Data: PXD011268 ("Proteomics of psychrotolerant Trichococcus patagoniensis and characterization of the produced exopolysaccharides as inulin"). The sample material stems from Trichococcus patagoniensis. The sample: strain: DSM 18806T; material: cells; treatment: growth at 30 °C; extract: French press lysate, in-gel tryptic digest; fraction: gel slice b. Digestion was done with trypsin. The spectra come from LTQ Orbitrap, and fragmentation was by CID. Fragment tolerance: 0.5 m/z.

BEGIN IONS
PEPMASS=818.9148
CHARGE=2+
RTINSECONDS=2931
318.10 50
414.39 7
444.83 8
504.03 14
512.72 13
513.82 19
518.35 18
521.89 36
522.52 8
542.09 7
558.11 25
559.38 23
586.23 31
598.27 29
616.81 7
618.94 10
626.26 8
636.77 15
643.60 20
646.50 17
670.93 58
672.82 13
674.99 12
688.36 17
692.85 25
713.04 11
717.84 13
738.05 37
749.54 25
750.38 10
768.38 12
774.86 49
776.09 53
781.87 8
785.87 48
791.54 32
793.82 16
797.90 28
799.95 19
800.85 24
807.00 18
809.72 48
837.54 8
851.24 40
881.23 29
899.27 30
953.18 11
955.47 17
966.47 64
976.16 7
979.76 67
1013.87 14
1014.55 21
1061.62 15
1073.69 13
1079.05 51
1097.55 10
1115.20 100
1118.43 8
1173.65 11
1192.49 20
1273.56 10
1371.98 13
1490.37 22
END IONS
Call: SDIEILDLDTPMFK (prob. 99%)
Mass error: +5.2 ppm | Backbone bonds with an ion: 8 of 13 | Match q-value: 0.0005 | Protein match: GMP synthase [glutamine-hydrolyzing] (guaA, A0A2T5IMV0) | Protein positions: 113-126 | Order not fixed by the main ion series: S1-D2, I3-E4, D9-T10, P11-F13
Fragment annotation: y_4 521.89 | y_6 738.05 | y_7 851.24 | y_8 966.47 | y_9 1079.05 | y_10 1192.49 | y_12^2 717.84 | b_4 444.83 | b_5 558.11 | b_6 670.93 | b_8 899.27 | b_10 1115.20 | b_13 1490.37 | y_4-H2O 504.03 | b_8-H2O 881.23 | p-H2O^2 809.72